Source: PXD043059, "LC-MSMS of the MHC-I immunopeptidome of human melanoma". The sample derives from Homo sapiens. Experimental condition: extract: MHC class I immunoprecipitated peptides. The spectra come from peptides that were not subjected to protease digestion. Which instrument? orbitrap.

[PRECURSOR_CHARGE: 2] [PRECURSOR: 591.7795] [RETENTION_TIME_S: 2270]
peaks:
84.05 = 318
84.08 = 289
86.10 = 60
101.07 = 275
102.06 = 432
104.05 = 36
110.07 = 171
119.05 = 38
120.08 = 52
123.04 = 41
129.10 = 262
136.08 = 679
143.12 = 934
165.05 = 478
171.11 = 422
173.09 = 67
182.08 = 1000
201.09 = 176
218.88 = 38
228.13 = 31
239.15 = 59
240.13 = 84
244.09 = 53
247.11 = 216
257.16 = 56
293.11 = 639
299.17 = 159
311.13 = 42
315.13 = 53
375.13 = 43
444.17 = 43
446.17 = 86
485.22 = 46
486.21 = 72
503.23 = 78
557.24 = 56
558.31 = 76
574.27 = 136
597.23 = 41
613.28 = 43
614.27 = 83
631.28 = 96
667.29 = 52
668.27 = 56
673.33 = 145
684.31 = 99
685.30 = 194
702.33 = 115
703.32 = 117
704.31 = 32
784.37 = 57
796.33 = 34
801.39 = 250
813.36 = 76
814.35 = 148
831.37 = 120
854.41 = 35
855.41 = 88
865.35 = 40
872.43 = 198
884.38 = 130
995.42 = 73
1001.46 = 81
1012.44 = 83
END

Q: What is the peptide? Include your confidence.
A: AVQKMDQAEY 99%

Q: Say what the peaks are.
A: y1 182.08; a2 143.12; immonium Y 136.08; y2-18 293.11; immonium E 102.06; b2 171.11; immonium E-18 84.05; immonium K-17 84.08; immonium Q 101.07; b7 801.39; b8 872.43; AE internal 201.09; b3 299.17; b6 673.33; y7 884.38; b8-17 855.41; MDQA internal 446.17; y8 1012.44; b9 1001.46; QKMD internal 503.23; b5 558.31; y8-17 995.42; AE-28 internal 173.09; b7-17 784.37; QK internal 257.16; DQ internal 244.09; DQA internal 315.13; DQAE internal 444.17; MDQ internal 375.13; y2 311.13; immonium M 104.05; b8-18 854.41; VQ internal 228.13

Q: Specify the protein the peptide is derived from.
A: ATP-dependent RNA helicase DHX58 (DHX58, Q96C10), residues 509 to 518.

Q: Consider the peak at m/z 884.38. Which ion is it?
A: m/z 884.38 is due to y7, that is, the last 7 residues (KMDQAEY), charge 1+.